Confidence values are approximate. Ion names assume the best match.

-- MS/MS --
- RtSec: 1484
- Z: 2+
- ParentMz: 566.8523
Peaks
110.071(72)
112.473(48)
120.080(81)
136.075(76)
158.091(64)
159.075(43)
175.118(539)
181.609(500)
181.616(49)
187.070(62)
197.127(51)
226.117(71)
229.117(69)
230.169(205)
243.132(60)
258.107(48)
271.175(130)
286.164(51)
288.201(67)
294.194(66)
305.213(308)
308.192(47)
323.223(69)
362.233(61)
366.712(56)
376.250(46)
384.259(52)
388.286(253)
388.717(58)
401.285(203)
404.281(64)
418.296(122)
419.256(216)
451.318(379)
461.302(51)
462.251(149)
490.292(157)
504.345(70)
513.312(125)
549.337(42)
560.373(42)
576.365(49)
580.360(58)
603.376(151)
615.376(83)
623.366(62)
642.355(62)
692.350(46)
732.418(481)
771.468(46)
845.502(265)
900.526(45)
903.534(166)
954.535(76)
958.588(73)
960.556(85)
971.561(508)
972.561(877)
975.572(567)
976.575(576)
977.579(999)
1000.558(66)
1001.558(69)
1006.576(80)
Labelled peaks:
- y1, 175.12
- y2, 288.20
- y3, 401.29
- y6, 771.47
- b1, 362.23
- b2, 490.29
- b3, 603.38
- b4, 732.42
- b5, 845.50
- b6, 958.59
- y1-NH3, 158.09
- y2-NH3, 271.18
- y3-NH3, 384.26
- tag ion, 305.21
Top hit: (tmtpro)-GQLELLR (99%)
Modified residues: a TMTpro tag on the N-terminus
Elemental formula: C44[13C]7H90N12[15N]2O14
Calculated monoisotopic mass: 1131.6936 Da
Bond coverage: 6 of 6
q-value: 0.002
Protein: Protein-lysine N-trimethyltransferase SMYD5 (SMYD5, Q6GMV2)
Species: Homo sapiens

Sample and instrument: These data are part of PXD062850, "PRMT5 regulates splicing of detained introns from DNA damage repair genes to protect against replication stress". The biological source of the sample is Homo sapiens. Sample conditions: material: Merkel cell carcinoma cells. enzyme=trypsin. Which instrument and fragmentation? Orbitrap Eclipse and HCD.